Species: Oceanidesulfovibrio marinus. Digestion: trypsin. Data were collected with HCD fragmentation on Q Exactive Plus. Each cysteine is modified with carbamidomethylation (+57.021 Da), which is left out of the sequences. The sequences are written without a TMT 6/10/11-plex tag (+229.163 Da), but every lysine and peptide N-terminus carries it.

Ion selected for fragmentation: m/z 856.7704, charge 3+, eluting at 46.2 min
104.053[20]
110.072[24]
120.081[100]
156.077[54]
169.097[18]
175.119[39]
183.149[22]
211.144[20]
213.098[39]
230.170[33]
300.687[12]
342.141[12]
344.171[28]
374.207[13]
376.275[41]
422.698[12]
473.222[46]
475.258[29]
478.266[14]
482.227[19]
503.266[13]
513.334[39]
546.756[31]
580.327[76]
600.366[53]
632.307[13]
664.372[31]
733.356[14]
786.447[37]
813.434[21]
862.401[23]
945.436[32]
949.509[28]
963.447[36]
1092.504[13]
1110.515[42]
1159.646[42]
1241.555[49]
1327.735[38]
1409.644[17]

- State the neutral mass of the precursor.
  2567.289 Da, i.e. (m/z − 1.00728) × 3.

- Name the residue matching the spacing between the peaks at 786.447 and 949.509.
  Observed 163.062, residue mass 163.063, matched to tyrosine (Y).

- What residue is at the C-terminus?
  It is lysine (K).

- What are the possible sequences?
  ASDETETFMPAPIYWSHK
ID confidence: confident
Other candidates: n/a

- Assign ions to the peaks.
  Imm-M = 104.053; Imm-H = 110.072; Imm-F = 120.081; PA internal = 169.097; PI-CO internal = 183.149; PI internal = 211.144; cleaved tag = 230.170; y3++ = 300.687; PIY internal = 374.207; y1 = 376.275; y5++ = 475.258; b3 = 503.266; y2 = 513.334; y7++ = 580.327; y3 = 600.366; b4 = 632.307; y9++ = 664.372; b5 = 733.356; y4 = 786.447; b6 = 862.401; b7-H2O = 945.436; y5 = 949.509; b7 = 963.447; b8-H2O = 1092.504; b8 = 1110.515; y7 = 1159.646; b9 = 1241.555; y9 = 1327.735; b11 = 1409.644

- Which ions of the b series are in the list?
  b3, b4, b5, b6, b7, b8, b9 and b11.

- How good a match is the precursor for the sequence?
  Taking 856.7663 as the calculated m/z, the error equals +4.7 ppm.

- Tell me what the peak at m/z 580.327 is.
  m/z 580.327 is labelled y7++, which refers to the last 7 residues (PIYWSHK), charge 2+.

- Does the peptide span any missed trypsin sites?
  It has none.